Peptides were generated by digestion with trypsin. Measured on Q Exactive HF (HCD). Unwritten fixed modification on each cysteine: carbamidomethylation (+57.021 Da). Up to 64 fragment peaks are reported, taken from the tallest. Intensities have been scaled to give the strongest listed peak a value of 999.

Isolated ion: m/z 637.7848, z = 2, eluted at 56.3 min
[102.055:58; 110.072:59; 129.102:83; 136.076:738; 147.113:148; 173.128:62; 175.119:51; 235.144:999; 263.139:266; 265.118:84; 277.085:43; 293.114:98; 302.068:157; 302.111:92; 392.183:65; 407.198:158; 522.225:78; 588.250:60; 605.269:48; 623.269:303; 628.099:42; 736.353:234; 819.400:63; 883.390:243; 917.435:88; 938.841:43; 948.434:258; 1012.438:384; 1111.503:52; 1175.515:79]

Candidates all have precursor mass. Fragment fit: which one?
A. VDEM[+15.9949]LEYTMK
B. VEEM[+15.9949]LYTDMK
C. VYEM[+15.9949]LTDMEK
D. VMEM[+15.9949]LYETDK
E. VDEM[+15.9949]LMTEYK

C fits best. In terms of matched b and y ions, the counts are 3 for A, 3 for B, 11 for C, 3 for D and 3 for E.

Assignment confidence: 99%
Peak labels: E immonium = 102.055 | y1-H2O = 129.102 | Y immonium = 136.076 | y1 = 147.113 | a2 = 235.144 | b2 = 263.139 | internal-YE-CO = 265.118 | internal-EM[+15.9949] = 277.085 | internal-YE = 293.114 | b3 = 392.183 | y3 = 407.198 | y4 = 522.225 | y9^2 = 588.250 | y5-H2O = 605.269 | y5 = 623.269 | y6 = 736.353 | y7 = 883.390 | y8-CH4SO = 948.434 | y8 = 1012.438 | y9-CH4SO = 1111.503 | y9 = 1175.515